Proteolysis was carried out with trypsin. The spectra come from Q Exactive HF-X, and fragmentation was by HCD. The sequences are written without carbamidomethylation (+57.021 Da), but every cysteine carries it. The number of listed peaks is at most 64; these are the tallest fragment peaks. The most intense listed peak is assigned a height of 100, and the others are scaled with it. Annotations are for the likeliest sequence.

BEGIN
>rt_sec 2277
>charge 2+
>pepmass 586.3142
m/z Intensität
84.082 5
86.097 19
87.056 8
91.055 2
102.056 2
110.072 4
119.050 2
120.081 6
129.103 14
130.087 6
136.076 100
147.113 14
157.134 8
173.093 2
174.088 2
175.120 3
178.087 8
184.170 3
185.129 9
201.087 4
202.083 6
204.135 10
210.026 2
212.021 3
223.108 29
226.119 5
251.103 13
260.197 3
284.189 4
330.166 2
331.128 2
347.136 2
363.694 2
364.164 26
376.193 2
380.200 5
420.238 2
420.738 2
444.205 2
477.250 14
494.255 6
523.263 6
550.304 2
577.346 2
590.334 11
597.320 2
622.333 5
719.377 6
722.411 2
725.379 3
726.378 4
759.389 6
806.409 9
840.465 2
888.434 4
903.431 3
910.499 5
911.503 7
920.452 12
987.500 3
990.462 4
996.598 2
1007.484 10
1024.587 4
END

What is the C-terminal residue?
Arginine (R).

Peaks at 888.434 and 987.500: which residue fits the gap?
A difference of 99.066 is observed; it matches valine (V), residue mass 99.068.

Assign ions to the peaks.
y1 +R at 175.120, y4 +GGS at 376.193, y5 +F at 523.263, y6 +V at 622.333, y7 +H at 759.389, y7++ at 380.200, y8 +E at 888.434, y9 +V at 987.500, y9++ at 494.255, b2 +AI at 185.129, b5 +VEH at 550.304, a2 at 157.134, L/I immonium at 86.097, E immonium at 102.056, H immonium at 110.072, F immonium at 120.081

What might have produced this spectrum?
AIVEHVFGGSR 0.99
Probable co-eluting peptide: YSNSELLCGK [z=2] - y1 at 147.113, y2 at 204.135, b2 at 251.103, y3 at 364.164, y4 at 477.250, y5 at 590.334, y6 at 719.377, y7 at 806.409, y8 at 920.452, y9 at 1007.484